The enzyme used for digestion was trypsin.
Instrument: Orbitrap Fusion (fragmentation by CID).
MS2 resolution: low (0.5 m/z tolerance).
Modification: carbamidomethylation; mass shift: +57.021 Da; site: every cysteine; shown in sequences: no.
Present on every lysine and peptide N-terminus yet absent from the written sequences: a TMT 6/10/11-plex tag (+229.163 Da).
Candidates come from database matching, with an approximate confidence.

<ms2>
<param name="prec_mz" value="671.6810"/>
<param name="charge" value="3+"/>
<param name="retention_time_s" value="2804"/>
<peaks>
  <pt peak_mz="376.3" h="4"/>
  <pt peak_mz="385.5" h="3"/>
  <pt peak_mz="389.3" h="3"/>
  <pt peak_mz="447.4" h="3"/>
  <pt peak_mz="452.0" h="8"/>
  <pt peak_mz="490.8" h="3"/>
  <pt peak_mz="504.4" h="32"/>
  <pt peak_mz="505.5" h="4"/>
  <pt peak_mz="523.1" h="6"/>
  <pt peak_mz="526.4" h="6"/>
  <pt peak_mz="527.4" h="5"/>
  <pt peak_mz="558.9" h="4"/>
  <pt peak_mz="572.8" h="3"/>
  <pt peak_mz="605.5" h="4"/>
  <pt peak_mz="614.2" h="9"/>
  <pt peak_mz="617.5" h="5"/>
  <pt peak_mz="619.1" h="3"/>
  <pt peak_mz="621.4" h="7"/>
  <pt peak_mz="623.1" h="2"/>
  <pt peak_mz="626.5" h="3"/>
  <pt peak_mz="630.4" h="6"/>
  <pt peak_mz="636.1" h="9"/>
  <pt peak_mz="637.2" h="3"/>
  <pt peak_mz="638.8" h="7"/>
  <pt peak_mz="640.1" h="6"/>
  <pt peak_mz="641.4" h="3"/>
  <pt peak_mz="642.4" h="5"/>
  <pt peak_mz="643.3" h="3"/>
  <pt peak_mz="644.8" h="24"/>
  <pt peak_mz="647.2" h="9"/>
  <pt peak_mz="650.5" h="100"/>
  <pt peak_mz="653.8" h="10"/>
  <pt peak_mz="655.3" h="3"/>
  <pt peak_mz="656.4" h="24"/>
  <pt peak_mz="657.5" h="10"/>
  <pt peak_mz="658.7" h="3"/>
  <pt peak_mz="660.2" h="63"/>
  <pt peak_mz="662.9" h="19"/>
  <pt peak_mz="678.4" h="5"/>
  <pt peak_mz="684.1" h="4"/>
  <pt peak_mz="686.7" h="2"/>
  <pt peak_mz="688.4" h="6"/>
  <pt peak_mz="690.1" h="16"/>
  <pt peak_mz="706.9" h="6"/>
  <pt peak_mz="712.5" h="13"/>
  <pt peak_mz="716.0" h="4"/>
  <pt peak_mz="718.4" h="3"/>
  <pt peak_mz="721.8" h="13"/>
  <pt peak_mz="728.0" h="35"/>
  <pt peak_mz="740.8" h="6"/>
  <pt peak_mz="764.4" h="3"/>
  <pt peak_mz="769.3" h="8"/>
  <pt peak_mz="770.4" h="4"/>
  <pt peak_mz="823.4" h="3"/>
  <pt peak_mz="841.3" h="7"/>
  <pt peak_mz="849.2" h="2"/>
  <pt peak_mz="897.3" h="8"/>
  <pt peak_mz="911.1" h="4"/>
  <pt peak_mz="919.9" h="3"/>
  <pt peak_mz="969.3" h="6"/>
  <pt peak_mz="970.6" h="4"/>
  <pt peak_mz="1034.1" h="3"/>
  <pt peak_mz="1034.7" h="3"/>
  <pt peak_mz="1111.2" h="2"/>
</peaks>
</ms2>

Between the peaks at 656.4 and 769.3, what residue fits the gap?
It works out to 112.9, which fits leucine or isoleucine (L/I) (residue mass 113.1).

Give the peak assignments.
y3 (389.3); y5 (655.3); y6 (712.5); y7 (841.3); y8 (969.3); b4 (656.4); b5 (769.3); b6 (897.3); b14^2+ (919.9); y10-NH3^2+ or y10-H2O^2+ (614.2); b4 13C (657.5); b5 13C (770.4)

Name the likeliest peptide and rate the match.
SPLELQM(ox)QEGEHTIR (prob. 0.99)

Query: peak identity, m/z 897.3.
m/z: 897.3 | Ion: b6 | Description: the first 6 residues (SPLELQ), charge 1+

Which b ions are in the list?
b4, b5, b6 and b14.

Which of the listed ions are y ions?
y3, y5, y6, y7 and y8.